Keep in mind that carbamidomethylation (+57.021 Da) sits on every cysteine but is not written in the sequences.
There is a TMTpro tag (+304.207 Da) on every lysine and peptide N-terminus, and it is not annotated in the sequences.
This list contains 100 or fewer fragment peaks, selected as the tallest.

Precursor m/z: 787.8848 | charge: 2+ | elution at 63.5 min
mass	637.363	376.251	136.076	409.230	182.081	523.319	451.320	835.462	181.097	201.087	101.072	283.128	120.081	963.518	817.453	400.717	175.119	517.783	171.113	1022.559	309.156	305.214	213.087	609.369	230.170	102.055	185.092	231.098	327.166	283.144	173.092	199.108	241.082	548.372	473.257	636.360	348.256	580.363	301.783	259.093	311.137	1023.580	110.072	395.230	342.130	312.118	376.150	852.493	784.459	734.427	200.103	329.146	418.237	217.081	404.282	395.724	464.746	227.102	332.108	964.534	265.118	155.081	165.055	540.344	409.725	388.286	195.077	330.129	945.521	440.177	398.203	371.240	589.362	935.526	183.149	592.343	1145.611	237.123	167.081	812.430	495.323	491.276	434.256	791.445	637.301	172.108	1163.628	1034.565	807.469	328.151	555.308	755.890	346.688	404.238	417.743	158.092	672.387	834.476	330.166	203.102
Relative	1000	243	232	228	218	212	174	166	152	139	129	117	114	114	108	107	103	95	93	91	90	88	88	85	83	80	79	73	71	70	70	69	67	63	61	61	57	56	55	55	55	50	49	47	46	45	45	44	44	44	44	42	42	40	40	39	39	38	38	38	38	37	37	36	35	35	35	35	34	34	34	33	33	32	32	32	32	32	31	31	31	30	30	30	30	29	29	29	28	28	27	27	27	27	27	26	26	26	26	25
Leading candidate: AFNPTQAEETY - 0.99
Precursor mass error: -2.2 ppm | Share of listed intensity explained: 47% | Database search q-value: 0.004 | From protein: Photosystem II D2 protein (psbD, P56761) | Organism: Arabidopsis thaliana | Observed mass: 1573.755 Da | Peptide ends: one end was not made by the enzyme | Residues the ladder does not order: P4-T5
Peak annotations: {"101.072": "Q immonium", "102.055": "E immonium", "120.081": "F immonium", "136.076": "Y immonium", "182.081": "y1", "265.118": "y2-H2O", "283.128": "y2", "305.214": "intact tag", "309.156": "internal PTQ-H2O", "311.137": "internal QAE-H2O", "312.118": "internal AEE-H2O", "327.166": "internal PTQ", "329.146": "internal QAE", "330.129": "internal AEE", "348.256": "a1", "376.251": "b1", "398.203": "internal PTQA", "495.323": "a2", "523.319": "b2", "609.369": "a3", "637.363": "b3", "807.469": "a5", "817.453": "b5-H2O", "835.462": "b5", "935.526": "a6", "963.518": "b6", "1034.565": "b7"}

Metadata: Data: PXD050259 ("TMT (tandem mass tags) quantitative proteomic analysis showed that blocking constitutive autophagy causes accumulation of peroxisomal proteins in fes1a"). The analysed material came from Arabidopsis thaliana. The digesting enzyme was trypsin. Instrument and fragmentation method: Q Exactive HF, HCD.